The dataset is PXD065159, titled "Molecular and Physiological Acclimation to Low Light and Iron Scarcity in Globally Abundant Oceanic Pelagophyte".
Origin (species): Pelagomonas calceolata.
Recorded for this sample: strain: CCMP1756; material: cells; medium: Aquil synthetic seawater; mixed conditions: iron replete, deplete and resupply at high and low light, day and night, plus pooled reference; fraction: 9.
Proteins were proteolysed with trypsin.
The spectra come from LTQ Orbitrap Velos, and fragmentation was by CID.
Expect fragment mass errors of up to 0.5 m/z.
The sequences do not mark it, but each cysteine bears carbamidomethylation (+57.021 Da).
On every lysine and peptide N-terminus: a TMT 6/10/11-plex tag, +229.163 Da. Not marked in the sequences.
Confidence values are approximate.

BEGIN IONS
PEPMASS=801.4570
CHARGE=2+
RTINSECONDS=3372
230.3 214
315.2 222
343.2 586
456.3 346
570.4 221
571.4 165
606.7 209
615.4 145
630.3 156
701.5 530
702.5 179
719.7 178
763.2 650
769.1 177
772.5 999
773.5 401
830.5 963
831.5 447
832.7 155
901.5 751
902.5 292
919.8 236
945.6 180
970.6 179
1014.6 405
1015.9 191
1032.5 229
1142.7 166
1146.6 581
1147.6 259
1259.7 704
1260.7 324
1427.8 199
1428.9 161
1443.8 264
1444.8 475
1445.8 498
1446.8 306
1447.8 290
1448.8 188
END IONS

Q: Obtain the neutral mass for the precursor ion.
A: It comes to 1600.899 Da, via (m/z − 1.00728) × 2.

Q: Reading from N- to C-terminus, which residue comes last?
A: Arginine, written R.

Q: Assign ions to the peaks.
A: b5 = 772.5, y7 = 830.5, b6 = 901.5, y11 = 1259.7, b1 = 343.2, y10 = 1146.6, y6 = 701.5, y7+i = 831.5, b7 = 1014.6, b5+i = 773.5, b2 = 456.3, y11+i = 1260.7, b6+i = 902.5, y10+i = 1147.6, y9 = 1032.5, a1 = 315.2, b3 = 570.4, b11 = 1427.8, y8 = 945.6, y6+i = 702.5, b8 = 1142.7, b11+i = 1428.9, y11^2 = 630.3

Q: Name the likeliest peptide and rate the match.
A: LINSDEIQSVVR
Confidence in the match: high, 99%

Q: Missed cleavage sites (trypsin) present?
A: None were missed.

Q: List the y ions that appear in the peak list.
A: y6, y7, y8, y9, y10 and y11.